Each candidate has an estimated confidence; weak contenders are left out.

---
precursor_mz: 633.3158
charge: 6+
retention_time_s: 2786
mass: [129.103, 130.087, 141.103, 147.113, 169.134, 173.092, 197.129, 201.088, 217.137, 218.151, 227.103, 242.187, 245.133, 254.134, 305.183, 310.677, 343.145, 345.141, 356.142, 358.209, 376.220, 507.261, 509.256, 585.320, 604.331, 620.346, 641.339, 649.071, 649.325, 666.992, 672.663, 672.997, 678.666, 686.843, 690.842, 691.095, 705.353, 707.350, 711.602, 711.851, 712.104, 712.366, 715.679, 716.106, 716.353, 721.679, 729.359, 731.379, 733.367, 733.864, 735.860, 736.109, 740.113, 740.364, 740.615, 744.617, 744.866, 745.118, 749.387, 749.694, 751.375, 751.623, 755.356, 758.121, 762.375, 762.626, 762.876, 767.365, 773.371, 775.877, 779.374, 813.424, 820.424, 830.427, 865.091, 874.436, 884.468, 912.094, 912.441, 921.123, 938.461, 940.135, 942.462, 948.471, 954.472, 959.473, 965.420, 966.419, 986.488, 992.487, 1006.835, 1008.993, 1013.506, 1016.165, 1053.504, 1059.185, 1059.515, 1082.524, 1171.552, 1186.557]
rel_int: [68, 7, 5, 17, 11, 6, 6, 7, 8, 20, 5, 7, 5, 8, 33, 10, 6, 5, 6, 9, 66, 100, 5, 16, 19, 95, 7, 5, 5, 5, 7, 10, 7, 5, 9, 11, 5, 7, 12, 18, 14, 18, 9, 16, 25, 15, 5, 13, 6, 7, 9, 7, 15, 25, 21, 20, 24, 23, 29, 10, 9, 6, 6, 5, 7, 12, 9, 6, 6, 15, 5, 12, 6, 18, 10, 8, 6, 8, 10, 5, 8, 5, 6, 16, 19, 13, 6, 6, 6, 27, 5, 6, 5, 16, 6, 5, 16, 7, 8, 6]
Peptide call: KLSSSTPEEPDHNKPVEGTETATRPATNAELMASAK
Est. probability: 99%
Other contenders: none found
Calculated mass: 3793.8429 Da
Cleavages seen: 19 of 35
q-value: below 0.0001
Neutral mass: 3793.851 Da
Residues whose order the peaks leave open: K1-L2, S3-T6, P7-E8, P10-D11, H12-K14, P15-E17, G18-T19, A22-T27
What each peak is:
129.103,y1-H2O
130.087,y1-NH3
147.113,y1
169.134,PV-CO internal
173.092,TA internal
197.129,PV internal
201.088,AE internal
217.137,LM-CO internal
218.151,y2
227.103,PE internal
242.187,b2
245.133,LM internal
254.134,y5++
305.183,y3
310.677,y6++
358.209,y4-H2O
376.220,y4
507.261,y5
509.256,y10-H2O++
604.331,b6
620.346,y6
678.666,b19+++
721.679,b20+++
731.379,y7-H2O
749.387,y7
755.356,b21+++
767.365,b14-NH3++
775.877,b14++
820.424,y8
830.427,b8
938.461,b17++
954.472,b27+++
959.473,b9
992.487,b28+++
1016.165,b29+++
1059.185,b30+++
1059.515,b30+++ isotope
1171.552,b11

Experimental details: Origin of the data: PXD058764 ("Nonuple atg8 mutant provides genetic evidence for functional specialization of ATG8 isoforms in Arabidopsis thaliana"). The sample analysed here came from Arabidopsis thaliana. The sample was digested using trypsin. Instrument: Orbitrap Exploris 480; fragmentation: HCD.